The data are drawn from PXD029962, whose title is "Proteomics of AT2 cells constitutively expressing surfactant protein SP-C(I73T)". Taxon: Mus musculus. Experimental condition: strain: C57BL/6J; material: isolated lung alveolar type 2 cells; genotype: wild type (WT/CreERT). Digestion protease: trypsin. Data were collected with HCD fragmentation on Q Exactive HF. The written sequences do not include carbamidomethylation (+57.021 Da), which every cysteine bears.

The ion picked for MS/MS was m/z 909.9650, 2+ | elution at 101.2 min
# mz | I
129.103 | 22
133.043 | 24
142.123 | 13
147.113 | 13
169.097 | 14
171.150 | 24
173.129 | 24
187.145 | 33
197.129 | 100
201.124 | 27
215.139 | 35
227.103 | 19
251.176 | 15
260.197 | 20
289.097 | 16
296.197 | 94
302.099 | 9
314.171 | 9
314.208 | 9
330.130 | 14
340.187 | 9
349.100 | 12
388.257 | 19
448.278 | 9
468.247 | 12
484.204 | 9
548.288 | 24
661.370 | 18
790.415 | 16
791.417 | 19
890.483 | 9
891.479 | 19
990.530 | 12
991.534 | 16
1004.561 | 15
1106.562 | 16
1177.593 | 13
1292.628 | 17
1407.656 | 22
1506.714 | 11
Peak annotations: {"147.113": "y1 +K", "260.197": "y2 +L", "388.257": "y4 +GA", "548.288": "y5 +C", "661.370": "y6 +L", "790.415": "y7 +E", "990.530": "y9 +TV", "215.139": "b2 +IT", "314.208": "b3 +V", "129.103": "y1-H2O", "197.129": "b2-H2O", "296.197": "b3-H2O", "187.145": "a2", "173.129": "int. TV-CO", "201.124": "int. TV", "289.097": "int. CGA", "302.099": "int. DDA", "314.171": "int. VVD", "330.130": "int. VDD", "133.043": "imm C(cam)"}
Possible identities:
1. ITVVDDADTVELCGALK, 99%
Mods: only the fixed ones | Chemical formula: C77H131N19O29S | Calculated monoisotopic mass: 1817.9081 Da | Precursor mass error: +4.0 ppm | Matched intensity: 65% | From protein: Glycerol-3-phosphate dehydrogenase 1-like protein (Gpd1l, Q3ULJ0) | Location: 190-206 | Taxon: Mus musculus | Observed mass: 1817.915 Da | Stretches of unproven order: I1-T2, V4-D8, T9-V10, G14-A15